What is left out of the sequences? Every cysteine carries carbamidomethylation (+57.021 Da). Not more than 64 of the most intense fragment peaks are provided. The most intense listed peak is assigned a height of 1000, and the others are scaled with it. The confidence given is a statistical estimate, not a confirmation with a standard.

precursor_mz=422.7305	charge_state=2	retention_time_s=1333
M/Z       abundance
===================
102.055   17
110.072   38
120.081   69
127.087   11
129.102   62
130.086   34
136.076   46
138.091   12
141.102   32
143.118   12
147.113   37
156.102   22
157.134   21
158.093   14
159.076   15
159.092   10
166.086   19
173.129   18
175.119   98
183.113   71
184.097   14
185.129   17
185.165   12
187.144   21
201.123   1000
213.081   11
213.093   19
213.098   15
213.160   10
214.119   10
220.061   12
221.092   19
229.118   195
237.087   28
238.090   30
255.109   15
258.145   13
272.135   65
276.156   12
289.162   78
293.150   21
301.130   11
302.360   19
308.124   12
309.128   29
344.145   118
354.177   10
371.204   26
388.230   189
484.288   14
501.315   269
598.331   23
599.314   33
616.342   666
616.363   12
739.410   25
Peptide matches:
1) DLDLVNR - 99%
Intensity explained: 76%
Bonds covered: 5 of 6
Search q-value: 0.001
Order not fixed by the main ion series: D1-L2
Fragment ions: y1-NH3 (158.09), y1 (175.12), int(LV-CO) (185.17), a2 (201.12), int(LV) (213.16), int(VN) (214.12), b2 (229.12), y2-NH3 (272.14), y2 (289.16), b3 (344.15), y3-NH3 (371.20), y3 (388.23), y4-NH3 (484.29), y4 (501.32), y5-H2O (598.33), y5-NH3 (599.31), y5 (616.34)

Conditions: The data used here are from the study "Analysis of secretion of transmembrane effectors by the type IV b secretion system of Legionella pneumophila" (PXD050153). The sample derives from Legionella pneumophila. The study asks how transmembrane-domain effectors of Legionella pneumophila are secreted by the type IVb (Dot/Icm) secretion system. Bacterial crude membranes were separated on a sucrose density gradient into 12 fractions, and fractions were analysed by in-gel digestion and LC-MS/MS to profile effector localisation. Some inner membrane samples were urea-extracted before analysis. The proteins had been digested by trypsin. MS2 spectra: HCD, acquired on Q Exactive.